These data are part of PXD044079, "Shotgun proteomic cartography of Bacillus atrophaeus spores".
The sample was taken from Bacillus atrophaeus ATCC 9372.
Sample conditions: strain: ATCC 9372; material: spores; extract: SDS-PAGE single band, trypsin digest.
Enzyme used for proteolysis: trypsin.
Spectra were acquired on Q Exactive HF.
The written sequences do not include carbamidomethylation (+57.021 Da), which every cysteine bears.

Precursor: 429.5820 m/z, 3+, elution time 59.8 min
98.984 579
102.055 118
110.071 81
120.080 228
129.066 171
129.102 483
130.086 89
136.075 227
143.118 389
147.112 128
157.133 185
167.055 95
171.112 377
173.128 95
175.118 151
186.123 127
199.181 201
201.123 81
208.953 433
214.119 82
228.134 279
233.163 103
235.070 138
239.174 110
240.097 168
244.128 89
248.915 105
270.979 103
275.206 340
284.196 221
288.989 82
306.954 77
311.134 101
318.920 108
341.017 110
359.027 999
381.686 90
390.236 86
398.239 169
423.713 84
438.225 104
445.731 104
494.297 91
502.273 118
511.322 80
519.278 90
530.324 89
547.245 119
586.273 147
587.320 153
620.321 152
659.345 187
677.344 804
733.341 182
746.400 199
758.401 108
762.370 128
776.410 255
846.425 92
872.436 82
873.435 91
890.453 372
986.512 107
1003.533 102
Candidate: IGLLNVGTEDKK
Est. probability: 99%
Modifications: none
Chemical formula: C56H99N15O19
Monoisotopic mass: 1285.7242 Da
Precursor error: +0.0 ppm
Share of listed intensity explained: 43%
Backbone bonds with an ion: 11 of 11
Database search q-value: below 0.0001
From protein: Phosphate acyltransferase (plsX, A0ABM5LW59)
Taxon: Bacillus atrophaeus
Observed mass: 1285.724 Da
Fragment matches: y1+ at 147.112 | y2+ at 275.206 | y3+ at 390.236 | y4+ at 519.278 | y5+ at 620.321 | y6+ at 677.344 | y7+ at 776.410 | y8+ at 890.453 | y8++ at 445.731 | y9+ at 1003.533 | y9++ at 502.273 | y11++ at 587.320 | b2+ at 171.112 | b3+ at 284.196 | b5+ at 511.322 | y1-H2O+ at 129.102 | y1-NH3+ at 130.086 | y7-H2O+ at 758.401 | y8-H2O+ at 872.436 | y8-NH3+ at 873.435 | y9-NH3+ at 986.512 | b5-NH3+ at 494.297 | a2+ at 143.118 | GLLN internal at 398.239 | Imm-E at 102.055